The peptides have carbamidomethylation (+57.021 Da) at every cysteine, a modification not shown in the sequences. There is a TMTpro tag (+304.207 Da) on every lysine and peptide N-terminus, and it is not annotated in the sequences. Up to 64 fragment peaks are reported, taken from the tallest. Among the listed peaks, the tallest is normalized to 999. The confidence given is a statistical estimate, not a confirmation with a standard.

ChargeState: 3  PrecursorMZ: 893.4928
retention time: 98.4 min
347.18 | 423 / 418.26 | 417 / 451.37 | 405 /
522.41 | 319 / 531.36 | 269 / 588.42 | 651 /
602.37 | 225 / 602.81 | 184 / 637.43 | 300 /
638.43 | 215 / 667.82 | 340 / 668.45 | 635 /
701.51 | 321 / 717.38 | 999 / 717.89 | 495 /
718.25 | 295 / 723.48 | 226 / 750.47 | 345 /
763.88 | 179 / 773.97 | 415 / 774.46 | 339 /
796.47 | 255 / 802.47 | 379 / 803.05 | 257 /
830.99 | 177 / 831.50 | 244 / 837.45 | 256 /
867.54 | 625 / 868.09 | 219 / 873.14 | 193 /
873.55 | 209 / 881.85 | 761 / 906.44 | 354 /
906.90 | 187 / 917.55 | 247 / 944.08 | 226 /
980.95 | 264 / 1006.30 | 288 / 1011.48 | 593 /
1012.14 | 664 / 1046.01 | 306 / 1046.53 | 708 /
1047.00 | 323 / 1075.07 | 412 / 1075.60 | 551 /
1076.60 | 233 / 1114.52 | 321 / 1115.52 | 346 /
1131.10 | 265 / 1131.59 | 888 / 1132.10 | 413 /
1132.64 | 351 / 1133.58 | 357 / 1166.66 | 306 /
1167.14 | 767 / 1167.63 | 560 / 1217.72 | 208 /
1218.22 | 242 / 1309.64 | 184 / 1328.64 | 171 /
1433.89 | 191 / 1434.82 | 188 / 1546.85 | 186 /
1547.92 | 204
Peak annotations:
* 347.18 = y3
* 418.26 = y4
* 531.36 = y5
* 588.42 = y6
* 701.51 = y7
* 773.97 = b12^2+
* 796.47 = b5
* 802.47 = b13^2+
* 830.99 = b14^2+
* 881.85 = b15^2+
* 917.55 = y9
* 1046.53 = b18^2+
* 1075.07 = b19^2+
* 1075.60 = y11
* 1076.60 = y11 iso1
* 1131.59 = b20^2+
* 1167.14 = b21^2+
* 1433.89 = b11
* 1434.82 = b11 iso1
* 1546.85 = b12
* 1547.92 = b12 iso1
Best match: DAFGTPQSLLVLGGTSEIGLATAR
Probability correct: 0.90
Chemical formula: C112[13C]7H197N29[15N]2O38; Theoretical neutral mass: 2677.4611 Da; Cleavages seen: 11 of 23

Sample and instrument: The sample derives from Streptomyces formicae. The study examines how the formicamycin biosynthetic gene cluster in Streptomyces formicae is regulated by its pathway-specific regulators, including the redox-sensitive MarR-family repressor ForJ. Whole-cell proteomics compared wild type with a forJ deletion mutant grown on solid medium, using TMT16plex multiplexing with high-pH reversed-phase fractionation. Conditions of this sample: material: whole-cell biomass; medium: SFM agar; time: 5 days growth. For digestion, trypsin was used. Run on Orbitrap Eclipse, fragmented with CID. Low-resolution MS/MS; allow 0.5 m/z on fragment masses.